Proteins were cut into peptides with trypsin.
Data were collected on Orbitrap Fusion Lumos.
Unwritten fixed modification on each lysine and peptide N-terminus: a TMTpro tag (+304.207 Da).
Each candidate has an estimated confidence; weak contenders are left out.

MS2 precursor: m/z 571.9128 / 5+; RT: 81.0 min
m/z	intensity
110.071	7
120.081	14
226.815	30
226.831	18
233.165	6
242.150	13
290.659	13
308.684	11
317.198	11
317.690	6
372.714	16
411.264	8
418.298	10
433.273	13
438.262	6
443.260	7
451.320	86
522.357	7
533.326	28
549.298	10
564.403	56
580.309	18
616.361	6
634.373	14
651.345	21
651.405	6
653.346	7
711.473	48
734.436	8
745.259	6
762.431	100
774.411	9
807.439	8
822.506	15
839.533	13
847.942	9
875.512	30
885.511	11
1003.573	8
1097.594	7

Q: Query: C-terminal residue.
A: K, that is, lysine.

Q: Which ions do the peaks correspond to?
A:
y1 +K 451.32
y2 +A 522.36
y5 +PEH 885.51
y5(2+) 443.26
y7 +PD 1097.59
y7(2+) 549.30
y9(2+) +AH 653.35
y11(2+) +IE 774.41
y12(2+) +F 847.94
b2 +AG 433.27
b3 +M[+15.9949] 580.31
b4 +A 651.35
b6 +VG 807.44
int. GLA 242.15
imm H 110.07
imm F 120.08

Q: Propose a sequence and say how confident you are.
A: AGM[+15.9949]AVGLAGLFIEAHPDPEHAK - high
Probable second peptide in the scan: LDTQIQFLK (3+), giving b2 533.33, y2 564.40, b3 634.37, y3 711.47, b4 762.43, y4 839.53, b5 875.51, b6 1003.57